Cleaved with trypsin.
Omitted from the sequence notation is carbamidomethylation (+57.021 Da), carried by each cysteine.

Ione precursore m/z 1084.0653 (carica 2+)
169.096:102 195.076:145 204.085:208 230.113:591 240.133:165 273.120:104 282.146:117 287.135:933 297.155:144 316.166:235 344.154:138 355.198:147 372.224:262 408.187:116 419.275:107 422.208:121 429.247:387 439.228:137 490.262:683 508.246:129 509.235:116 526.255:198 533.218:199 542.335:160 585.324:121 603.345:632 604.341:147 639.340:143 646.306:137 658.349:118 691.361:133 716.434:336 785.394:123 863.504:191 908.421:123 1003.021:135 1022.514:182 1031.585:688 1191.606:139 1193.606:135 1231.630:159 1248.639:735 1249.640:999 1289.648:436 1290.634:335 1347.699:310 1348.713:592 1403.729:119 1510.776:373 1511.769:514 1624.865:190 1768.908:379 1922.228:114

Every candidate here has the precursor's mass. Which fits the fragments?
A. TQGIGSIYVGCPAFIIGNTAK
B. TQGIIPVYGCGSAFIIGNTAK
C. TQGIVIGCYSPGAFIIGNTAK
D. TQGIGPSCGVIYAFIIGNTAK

Answer A: TQGIGSIYVGCPAFIIGNTAK.

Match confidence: 99%
Matched peaks: int. PA (169.10), b2+ (230.11), int. GNT (273.12), b3+ (287.14), int. PAF (316.17), int. GNTA (344.15), int. PAFI (429.25), b5-H2O+ (439.23), y5+ (490.26), b6-H2O+ (526.26), int. PAFII (542.34), y6+ (603.35), b7-H2O+ (639.34), y7+ (716.43), y8+ (863.50), y10+ (1031.59), y11+ (1191.61), y12-NH3+ (1231.63), y12+ (1248.64), y12+ isotope (1249.64), y13+ (1347.70), y14+ (1510.78), y14+ isotope (1511.77)